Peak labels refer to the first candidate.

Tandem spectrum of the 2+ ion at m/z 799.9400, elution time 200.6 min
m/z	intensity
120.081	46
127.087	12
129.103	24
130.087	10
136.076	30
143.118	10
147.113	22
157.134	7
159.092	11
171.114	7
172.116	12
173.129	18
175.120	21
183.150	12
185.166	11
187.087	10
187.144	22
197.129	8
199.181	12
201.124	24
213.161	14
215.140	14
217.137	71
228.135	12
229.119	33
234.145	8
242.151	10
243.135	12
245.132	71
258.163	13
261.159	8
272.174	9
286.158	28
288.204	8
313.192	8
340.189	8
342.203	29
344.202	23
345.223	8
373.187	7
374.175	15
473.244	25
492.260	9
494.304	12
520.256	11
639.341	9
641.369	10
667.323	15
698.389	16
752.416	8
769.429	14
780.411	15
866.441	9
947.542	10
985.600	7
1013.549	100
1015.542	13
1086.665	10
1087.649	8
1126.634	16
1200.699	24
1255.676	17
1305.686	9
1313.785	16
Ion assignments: imm(F) = 120.081; y1-H2O = 129.103; y1-NH3 = 130.087; y1 = 147.113; internal LS-CO = 173.129; internal LV-CO = 185.166; internal LS = 201.124; internal LV = 213.161; internal EL-CO = 215.140; a2 = 217.137; internal VE = 229.119; y2 = 234.145; internal EL = 243.135; b2 = 245.132; internal FL = 261.159; internal ELP = 340.189; internal LVE = 342.203; b3 = 344.202; internal PFAG = 373.187; b4 = 473.244; y4 = 494.304; internal PFAGF = 520.256; y5 = 641.369; internal PFAGFF = 667.323; y6 = 698.389; y7 = 769.429; y9 = 1013.549; y10 = 1126.634; y11 = 1255.676
Top candidate: MLVELPFAGFFLSK - 90%
PTMs: none | Elemental formula: C79H119N15O18S | Calculated mass: 1597.8578 Da | Precursor error: +4.8 ppm | Bond coverage: 10 of 13 | Protein's organism: Homo sapiens | Order taken from the database: M1-L2, P6-F7, F11-L12

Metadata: The sample originates from Homo sapiens. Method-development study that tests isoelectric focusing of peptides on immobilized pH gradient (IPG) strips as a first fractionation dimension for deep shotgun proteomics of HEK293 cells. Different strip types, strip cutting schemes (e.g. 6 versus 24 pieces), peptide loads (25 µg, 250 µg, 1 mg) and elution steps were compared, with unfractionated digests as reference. Peptides were fragmented with HCD.